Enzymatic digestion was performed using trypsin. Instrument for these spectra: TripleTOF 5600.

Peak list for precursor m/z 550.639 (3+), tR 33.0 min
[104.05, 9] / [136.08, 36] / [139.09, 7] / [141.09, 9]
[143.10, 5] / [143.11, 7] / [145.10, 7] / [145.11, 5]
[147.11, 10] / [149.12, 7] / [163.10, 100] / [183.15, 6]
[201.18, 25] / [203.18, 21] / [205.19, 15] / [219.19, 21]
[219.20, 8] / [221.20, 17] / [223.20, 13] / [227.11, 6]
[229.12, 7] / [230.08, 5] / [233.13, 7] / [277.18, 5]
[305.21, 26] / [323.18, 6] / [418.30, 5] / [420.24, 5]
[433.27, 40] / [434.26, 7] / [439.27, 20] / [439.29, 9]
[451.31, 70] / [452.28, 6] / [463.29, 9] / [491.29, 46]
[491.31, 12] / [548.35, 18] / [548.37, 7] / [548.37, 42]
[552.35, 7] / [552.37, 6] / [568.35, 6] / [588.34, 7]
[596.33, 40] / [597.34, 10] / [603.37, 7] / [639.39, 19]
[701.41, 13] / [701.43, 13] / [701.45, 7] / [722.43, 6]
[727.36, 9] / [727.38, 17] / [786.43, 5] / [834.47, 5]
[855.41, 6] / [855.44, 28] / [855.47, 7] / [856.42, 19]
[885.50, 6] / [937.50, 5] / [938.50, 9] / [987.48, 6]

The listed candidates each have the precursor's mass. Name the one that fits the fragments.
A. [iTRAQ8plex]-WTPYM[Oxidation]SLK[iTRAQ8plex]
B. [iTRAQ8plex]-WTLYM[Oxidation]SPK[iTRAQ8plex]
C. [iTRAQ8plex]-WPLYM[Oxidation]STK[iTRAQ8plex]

Option C.

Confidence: very strong
Peak assignments: {"immonium M": 104.05, "immonium Y": 136.08, "tag ion": 305.21, "y(1)": 451.31, "a(1)": 463.29, "b(1)": 491.29, "y(2)": 552.37, "b(2)": 588.34, "y(3)": 639.39, "b(3)": 701.43, "y(4)": 786.43}